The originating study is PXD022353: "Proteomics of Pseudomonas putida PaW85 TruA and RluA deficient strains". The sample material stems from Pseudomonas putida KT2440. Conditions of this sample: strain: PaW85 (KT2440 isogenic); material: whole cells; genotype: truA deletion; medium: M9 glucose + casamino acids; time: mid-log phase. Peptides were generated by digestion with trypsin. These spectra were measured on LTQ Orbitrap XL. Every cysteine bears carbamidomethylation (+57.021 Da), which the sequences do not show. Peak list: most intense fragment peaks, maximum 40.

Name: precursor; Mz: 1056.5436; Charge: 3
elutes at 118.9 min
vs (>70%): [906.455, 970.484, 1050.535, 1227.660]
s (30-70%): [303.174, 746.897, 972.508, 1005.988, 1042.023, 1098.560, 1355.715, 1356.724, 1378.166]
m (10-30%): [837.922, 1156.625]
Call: LGIKPEAREEHADEVHQAAIEQALVEQR as its M+1 isotope
Match probability: 0.40
Other contenders: none found
Observed mass: 3166.609 Da (M+1 peak)
Peak annotations:
303.17,y2
746.90,y13++
837.92,b15++
906.46,b16++
970.48,b17++
972.51,y8
1005.99,b18++
1050.54,precursor-NH3+++
1156.63,y10
1227.66,y11
1355.72,y12
1356.72,y12 iso1
1378.17,y24++